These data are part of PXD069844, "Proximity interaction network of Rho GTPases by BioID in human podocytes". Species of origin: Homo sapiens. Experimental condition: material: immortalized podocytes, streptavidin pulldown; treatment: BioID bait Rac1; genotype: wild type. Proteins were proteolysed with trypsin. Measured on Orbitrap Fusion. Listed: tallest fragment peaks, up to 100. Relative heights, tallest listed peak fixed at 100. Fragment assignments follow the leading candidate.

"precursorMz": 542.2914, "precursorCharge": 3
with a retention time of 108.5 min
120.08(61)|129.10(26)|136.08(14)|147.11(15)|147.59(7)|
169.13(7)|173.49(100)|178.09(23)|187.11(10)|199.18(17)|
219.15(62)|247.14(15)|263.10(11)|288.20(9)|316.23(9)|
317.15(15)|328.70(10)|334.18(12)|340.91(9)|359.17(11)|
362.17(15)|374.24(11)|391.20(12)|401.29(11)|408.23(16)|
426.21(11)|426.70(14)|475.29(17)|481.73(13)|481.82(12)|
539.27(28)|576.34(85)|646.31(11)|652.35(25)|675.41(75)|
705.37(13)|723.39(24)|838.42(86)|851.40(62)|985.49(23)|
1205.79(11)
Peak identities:
147.11: y1
374.24: y3
475.29: y4
576.34: y5
675.41: y6
334.18: b2
391.20: b3
851.40: b7
426.21: b7^2
129.10: y1-H2O
317.15: b2-NH3
120.08: imm(F)
Best hit: FK(cm)GPFTDVVTTNLK (prob. 0.75)